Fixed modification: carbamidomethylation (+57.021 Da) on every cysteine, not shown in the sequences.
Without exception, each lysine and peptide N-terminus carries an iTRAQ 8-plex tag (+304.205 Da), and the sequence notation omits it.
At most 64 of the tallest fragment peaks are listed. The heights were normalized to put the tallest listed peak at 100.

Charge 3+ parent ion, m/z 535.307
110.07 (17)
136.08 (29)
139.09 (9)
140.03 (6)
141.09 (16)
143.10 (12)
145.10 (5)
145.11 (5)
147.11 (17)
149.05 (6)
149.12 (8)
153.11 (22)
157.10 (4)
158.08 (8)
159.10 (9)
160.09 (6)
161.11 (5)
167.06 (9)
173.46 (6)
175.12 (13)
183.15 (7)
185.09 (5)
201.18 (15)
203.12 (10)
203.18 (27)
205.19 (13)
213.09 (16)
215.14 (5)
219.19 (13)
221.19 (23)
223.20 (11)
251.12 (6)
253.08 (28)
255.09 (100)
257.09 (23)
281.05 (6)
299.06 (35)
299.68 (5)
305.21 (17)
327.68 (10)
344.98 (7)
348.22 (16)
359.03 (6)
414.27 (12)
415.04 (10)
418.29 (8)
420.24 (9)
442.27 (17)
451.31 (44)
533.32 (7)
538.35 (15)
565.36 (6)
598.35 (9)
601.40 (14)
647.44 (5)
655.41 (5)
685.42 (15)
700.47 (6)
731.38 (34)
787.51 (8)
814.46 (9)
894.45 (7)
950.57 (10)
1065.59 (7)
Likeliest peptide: HPDYSVSLLLR [almost certain, 99%]
Modifications: only the fixed ones | Molecular formula: C66[13C]7H118N19[15N]O20 | Calculated monoisotopic mass: 1602.9036 Da | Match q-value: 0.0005 | Precursor neutral mass: 1602.899 Da
Labelled peaks: 175.12 [y1], 601.40 [y5], 700.47 [y6], 787.51 [y7], 950.57 [y8], 1065.59 [y9], 442.27 [b1], 327.68 [b3²⁺], 414.27 [a1], 110.07 [imm H], 136.08 [imm Y]

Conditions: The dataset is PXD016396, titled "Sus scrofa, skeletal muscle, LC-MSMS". Organism(s): Sus scrofa domesticus. Sample details: run type: fraction series; strain: Duroc x Landrace x Large White crossbred; material: longissimus dorsi skeletal muscle; multiplexed diets: control (1.31% lysine), lysine deficiency (0.83% lysine), lysine rescue, pooled reference; fraction: 10. The proteins underwent trypsin digestion. Measured on Orbitrap Fusion (HCD).